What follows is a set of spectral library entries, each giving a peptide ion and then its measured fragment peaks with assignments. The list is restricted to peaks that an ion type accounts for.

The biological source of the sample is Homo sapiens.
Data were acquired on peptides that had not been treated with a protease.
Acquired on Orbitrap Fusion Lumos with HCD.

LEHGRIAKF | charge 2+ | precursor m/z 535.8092
110.071	133 = imm H
120.081	95 = imm F
166.086	128 = y1
215.139	183 = a2
243.134	84 = b2
294.181	85 = y2
380.192	91 = b3
398.251	56 = int. GRIA
414.746	999 = y7^2
453.269	271 = b8^2
470.262	96 = y8-H2O^2
479.267	125 = y8^2
526.806	60 = precursor-H2O^2
527.308	75 = precursor-H2O^2+i
593.314	48 = b5
691.425	302 = y6
760.412	53 = b7-NH3
777.438	177 = b7
828.485	330 = y7
905.537	56 = b8
ID confidence: 99%

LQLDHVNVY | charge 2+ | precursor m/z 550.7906
110.071	321 = imm H
136.076	999 = imm Y
182.081	935 = y1
225.123	186 = b2-NH3
242.150	657 = b2
281.149	194 = y2
366.176	207 = int. LDH
410.718	413 = b7^2
465.242	265 = int. LDHV
607.323	168 = b5
706.388	366 = b6
792.437	193 = a7
803.410	99 = b7-NH3
820.432	915 = b7
842.407	132 = y7-NH3
859.429	344 = y7
919.501	463 = b8
987.485	114 = y8
ID confidence: 99%

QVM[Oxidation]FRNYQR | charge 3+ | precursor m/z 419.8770
112.087	82 = imm R-NH3
120.081	295 = imm F
136.076	263 = imm Y
175.119	383 = y1
200.139	87 = a2
210.123	93 = b2-H2O
286.152	108 = y2-NH3
303.177	151 = y2
358.143	177 = b3-NH3
368.696	219 = y5^2
413.873	457 = precursor-H2O^3
434.217	90 = int. RNY
442.230	758 = y6^2
466.239	113 = y3
483.749	999 = y7-CH4SO^2
515.748	383 = y7^2
580.284	287 = y4
719.365	111 = y5-NH3
ID confidence: 99%

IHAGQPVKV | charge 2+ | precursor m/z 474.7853
110.071	457 = imm H
169.134	129 = int. PV-CO
197.128	59 = int. PV
209.103	76 = int. HA
223.155	201 = a2
229.155	86 = y2-NH3
246.181	562 = y2
251.150	782 = b2
257.124	54 = int. AGQ
302.664	77 = b6^2
322.187	217 = b3
325.223	152 = int. PVK
354.177	47 = int. AGQP
379.209	41 = b4
394.183	182 = int. HAGQ
418.243	842 = y8^2
442.302	290 = y4
479.273	66 = a5
507.267	766 = b5
604.321	85 = b6
627.383	182 = y6
675.394	140 = a7
686.364	40 = b7-NH3
698.420	999 = y7
703.389	472 = b7
835.479	97 = y8
ID confidence: 99%